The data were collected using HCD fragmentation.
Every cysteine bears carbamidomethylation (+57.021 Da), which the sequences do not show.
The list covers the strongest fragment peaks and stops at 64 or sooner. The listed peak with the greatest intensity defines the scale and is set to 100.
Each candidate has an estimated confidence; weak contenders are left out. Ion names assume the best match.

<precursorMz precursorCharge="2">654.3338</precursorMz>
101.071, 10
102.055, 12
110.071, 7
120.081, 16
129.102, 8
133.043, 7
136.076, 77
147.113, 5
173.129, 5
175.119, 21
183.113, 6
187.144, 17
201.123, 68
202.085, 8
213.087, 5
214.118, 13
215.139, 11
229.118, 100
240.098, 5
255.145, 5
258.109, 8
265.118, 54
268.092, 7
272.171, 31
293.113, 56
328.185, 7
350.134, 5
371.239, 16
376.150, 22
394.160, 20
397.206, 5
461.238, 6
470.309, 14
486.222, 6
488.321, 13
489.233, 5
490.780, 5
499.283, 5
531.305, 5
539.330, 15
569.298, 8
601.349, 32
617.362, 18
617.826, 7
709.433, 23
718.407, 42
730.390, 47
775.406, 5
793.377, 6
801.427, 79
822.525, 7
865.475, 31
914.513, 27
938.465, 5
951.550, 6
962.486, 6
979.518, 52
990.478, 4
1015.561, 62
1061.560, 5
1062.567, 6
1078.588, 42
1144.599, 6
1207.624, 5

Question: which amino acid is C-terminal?
Residue: arginine (R).

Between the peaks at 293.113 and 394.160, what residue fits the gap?
Gap: 101.047 | Match: threonine (T) | Residue mass: 101.048

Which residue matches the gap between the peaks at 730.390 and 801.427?
Subtraction gives 71.037, which matches the residue mass of alanine (A) (71.037).

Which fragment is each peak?
175.119: y1 +R
272.171: y2 +P
371.239: y3 +V
470.309: y4 +V
601.349: y5 +M
730.390: y6 +E
801.427: y7 +A
914.513: y8 +L
1015.561: y9 +T
1144.599: y10 +E
293.113: b2 +YE
394.160: b3 +T
255.145: y2-NH3
499.283: y9-H2O^2+
376.150: b3-H2O
489.233: b4-H2O
265.118: a2
187.144: TL-CO internal
215.139: TL internal
102.055: imm(E)
136.076: imm(Y)

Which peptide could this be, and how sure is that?
YETLAEMVVPR [99%]

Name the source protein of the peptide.
V-type proton ATPase subunit C 1 (ATP6V1C1, P21283), residues 201 to 211.

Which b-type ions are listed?
b2 and b3.